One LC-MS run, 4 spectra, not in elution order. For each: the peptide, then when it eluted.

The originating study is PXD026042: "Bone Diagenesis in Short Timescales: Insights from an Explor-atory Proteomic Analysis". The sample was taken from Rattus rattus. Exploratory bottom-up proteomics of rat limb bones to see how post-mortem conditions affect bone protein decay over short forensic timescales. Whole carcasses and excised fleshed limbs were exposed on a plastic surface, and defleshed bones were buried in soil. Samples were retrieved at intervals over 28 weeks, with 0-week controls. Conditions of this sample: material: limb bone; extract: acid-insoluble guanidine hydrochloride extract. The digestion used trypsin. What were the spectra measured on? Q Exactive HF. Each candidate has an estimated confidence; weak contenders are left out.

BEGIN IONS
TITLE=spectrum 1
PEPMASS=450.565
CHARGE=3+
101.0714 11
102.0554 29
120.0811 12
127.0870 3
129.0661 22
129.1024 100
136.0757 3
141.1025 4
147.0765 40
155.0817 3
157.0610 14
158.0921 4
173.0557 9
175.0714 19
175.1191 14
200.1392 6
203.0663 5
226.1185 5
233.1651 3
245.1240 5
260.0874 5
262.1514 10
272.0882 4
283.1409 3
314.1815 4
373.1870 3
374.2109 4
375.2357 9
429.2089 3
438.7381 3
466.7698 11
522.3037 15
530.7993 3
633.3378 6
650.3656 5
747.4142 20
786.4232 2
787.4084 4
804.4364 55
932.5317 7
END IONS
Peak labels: 175.1191 [y1] | 262.1514 [y2] | 375.2357 [y3] | 522.3037 [y4] | 650.3656 [y5] | 747.4142 [y6] | 374.2109 [y6^2+] | 804.4364 [y7] | 932.5317 [y8] | 466.7698 [y8^2+] | 530.7993 [y10^2+] | 175.0714 [b2] | 158.0921 [y1-NH3] | 245.1240 [y2-NH3] | 633.3378 [y5-NH3] | 786.4232 [y7-H2O] | 787.4084 [y7-NH3] | 157.0610 [b2-H2O] | 272.0882 [b3-H2O] | 147.0765 [a2] | 127.0870 [int. GP-CO] | 129.0661 [int. GA] | 155.0817 [int. GP] | 173.0557 [int. DG] | 200.1392 [int. AK] | 203.0663 [int. SD] | 226.1185 [int. PQ] | 260.0874 [int. SDG] | 283.1409 [int. GPQ] | 314.1815 [int. GAKG] | 373.1870 [int. PQF] | 101.0714 [Imm-Q] | 120.0811 [Imm-F]
Top candidate: SSDGAKGPQFISR
Conf.: almost certain
Not ruled out: -
RT (min): 22.5

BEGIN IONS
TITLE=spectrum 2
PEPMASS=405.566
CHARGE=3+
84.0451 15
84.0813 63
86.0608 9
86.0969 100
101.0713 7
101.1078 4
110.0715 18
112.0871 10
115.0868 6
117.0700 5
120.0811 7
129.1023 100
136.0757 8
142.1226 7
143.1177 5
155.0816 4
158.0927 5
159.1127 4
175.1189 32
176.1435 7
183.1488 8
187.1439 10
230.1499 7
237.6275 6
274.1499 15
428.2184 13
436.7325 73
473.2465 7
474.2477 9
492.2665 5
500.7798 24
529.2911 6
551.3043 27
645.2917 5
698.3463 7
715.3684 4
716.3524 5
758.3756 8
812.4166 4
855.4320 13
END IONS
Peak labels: 175.1189 [y1] | 274.1499 [y4^2+] | 436.7325 [y7^2+] | 500.7798 [y8^2+] | 551.3043 [y9^2+] | 158.0927 [y1-NH3] | 645.2917 [y5-NH3] | 758.3756 [y6-NH3] | 855.4320 [y7-NH3] | 428.2184 [y7-NH3^2+] | 492.2665 [y8-NH3^2+] | 187.1439 [a2] | 230.1499 [int. TK] | 698.3463 [int. PLDRSE] | 84.0451 [Imm-E-H2O] | 84.0813 [Imm-K-NH3] | 86.0969 [Imm-L/I] | 101.1078 [Imm-K] | 112.0871 [Imm-R-NH3]
Top candidate: ITKPLDRSER
Conf.: almost certain
Not ruled out: -
RT (min): 12.5

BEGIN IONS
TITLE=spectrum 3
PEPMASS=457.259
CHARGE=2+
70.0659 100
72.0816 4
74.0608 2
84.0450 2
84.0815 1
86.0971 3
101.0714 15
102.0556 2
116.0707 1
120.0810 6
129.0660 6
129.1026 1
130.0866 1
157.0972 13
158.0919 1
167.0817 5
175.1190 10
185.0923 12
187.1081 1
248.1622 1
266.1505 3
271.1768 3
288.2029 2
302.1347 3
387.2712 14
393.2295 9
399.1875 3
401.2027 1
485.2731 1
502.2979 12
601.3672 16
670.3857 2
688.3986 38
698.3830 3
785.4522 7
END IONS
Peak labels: 175.1190 [y1] | 288.2029 [y2] | 387.2712 [y3] | 502.2979 [y4] | 601.3672 [y5] | 688.3986 [y6] | 785.4522 [y7] | 393.2295 [y7^2+] | 129.0660 [b2] | 158.0919 [y1-NH3] | 271.1768 [y2-NH3] | 485.2731 [y4-NH3] | 670.3857 [y6-H2O] | 101.0714 [a2] | 157.0972 [int. PS-CO] | 167.0817 [int. PS-H2O] | 185.0923 [int. PS] | 187.1081 [int. SV] | 302.1347 [int. SVD] | 399.1875 [int. PSVD] | 401.2027 [int. SVDV] | 70.0659 [Imm-P] | 72.0816 [Imm-V] | 86.0971 [Imm-L/I]
Top candidate: GAPSVDVLR
Conf.: almost certain
Not ruled out: -
RT (min): 34.3

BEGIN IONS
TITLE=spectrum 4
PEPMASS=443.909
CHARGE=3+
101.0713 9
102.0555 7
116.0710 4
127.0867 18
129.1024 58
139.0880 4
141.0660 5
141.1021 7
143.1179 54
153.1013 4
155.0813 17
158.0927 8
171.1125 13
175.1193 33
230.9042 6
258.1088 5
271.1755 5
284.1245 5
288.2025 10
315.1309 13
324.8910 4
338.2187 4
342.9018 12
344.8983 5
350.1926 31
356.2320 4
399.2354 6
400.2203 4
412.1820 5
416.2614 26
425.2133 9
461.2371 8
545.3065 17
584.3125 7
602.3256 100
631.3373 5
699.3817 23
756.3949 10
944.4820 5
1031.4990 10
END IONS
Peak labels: 175.1193 [y1] | 288.2025 [y2] | 416.2614 [y3] | 545.3065 [y4] | 602.3256 [y5] | 699.3817 [y6] | 350.1926 [y6^2+] | 756.3949 [y7] | 944.4820 [y9] | 1031.4990 [y10] | 171.1125 [b2] | 631.3373 [b7] | 158.0927 [y1-NH3] | 271.1755 [y2-NH3] | 399.2354 [y3-NH3] | 584.3125 [y5-H2O] | 153.1013 [b2-H2O] | 141.1021 [b3-H2O^2+] | 143.1179 [a2] | 127.0867 [int. GP-CO] | 155.0813 [int. GP] | 258.1088 [int. EQ] | 284.1245 [int. PGE] | 315.1309 [int. GEQ] | 412.1820 [int. PGEQ] | 101.0713 [Imm-Q] | 102.0555 [Imm-E]
Top candidate: AVKSSTGPGEQLR
Conf.: almost certain
Not ruled out: -
RT (min): 14.1